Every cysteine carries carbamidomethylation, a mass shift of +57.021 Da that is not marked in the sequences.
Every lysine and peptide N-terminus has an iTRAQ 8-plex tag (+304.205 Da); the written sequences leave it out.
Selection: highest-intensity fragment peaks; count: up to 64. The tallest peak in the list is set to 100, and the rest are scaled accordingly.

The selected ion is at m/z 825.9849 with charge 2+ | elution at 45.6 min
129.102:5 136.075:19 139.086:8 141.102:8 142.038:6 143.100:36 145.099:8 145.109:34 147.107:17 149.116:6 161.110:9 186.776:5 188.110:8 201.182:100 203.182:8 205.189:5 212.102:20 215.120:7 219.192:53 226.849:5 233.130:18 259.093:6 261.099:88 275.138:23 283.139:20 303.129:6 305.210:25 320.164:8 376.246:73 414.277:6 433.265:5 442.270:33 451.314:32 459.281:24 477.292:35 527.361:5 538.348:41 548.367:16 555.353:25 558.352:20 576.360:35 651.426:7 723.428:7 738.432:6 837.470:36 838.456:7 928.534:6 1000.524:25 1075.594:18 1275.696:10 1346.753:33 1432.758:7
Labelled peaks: Imm-Y (136.075), intact tag (305.210), b1+ (376.246), y1+ (451.314), b2-H2O+ (459.281), b2+ (477.292), y2+ (538.348), a3+ (548.367), b3-H2O+ (558.352), b3+ (576.360), y3+ (651.426), b4+ (723.428), b5+ (837.470), y5+ (928.534), b6+ (1000.524), y6+ (1075.594)
ID: ATVFNYLSK
Certainty: 99%
Precursor mass error: -3.0 ppm | Matched intensity: 39% | Bond coverage: 8 of 8

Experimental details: Peptides were generated by digestion with trypsin. Instrument for these spectra: Q Exactive.